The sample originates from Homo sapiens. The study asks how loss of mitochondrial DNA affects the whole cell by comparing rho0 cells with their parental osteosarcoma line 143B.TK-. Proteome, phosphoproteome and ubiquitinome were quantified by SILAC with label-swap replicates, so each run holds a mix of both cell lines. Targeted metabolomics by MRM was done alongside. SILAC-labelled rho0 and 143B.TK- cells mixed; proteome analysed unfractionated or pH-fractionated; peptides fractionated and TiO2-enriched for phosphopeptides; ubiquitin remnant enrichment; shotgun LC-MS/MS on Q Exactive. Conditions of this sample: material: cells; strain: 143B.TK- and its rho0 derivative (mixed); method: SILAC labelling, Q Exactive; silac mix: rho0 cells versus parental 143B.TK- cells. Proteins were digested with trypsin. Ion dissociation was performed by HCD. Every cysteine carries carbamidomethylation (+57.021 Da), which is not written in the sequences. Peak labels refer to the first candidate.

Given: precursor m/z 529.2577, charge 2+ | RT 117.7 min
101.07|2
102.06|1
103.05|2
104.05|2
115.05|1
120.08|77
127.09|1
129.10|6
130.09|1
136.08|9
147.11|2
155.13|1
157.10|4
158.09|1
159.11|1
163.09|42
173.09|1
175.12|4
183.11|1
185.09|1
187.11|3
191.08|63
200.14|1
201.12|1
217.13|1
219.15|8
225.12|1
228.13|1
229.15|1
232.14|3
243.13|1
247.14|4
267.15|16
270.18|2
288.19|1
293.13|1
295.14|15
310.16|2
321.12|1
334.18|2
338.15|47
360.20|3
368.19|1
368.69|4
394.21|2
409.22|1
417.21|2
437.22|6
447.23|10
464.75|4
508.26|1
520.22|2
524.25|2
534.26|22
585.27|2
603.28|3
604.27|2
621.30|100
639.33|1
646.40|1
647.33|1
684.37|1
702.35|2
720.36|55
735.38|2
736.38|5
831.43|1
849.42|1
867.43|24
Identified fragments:
- imm. Q, 101.07
- imm. F, 120.08
- y1-NH3, 158.09
- internal VS-CO, 159.11
- a1, 163.09
- y1, 175.12
- internal VS, 187.11
- b1, 191.08
- internal FV-CO, 219.15
- y2, 232.14
- internal FV, 247.14
- a2, 310.16
- internal FVS, 334.18
- b2, 338.15
- y3, 360.20
- a3, 409.22
- b3, 437.22
- y4, 447.23
- b4, 524.25
- y5, 534.26
- y6-H2O, 603.28
- y6-NH3, 604.27
- y6, 621.30
- y7-H2O, 702.35
- y7, 720.36
- y8-H2O, 849.42
- y8, 867.43
Candidate peptides: {"(+43.01)-FFVSSSQGR": "99%"}
Modified residues: carbamylation on the N-terminus
Chemical formula: C46H68N14O15
Precursor mass error: +1.9 ppm
Backbone bonds with an ion: 8 of 8
Observed mass: 1056.501 Da
Order taken from the database: none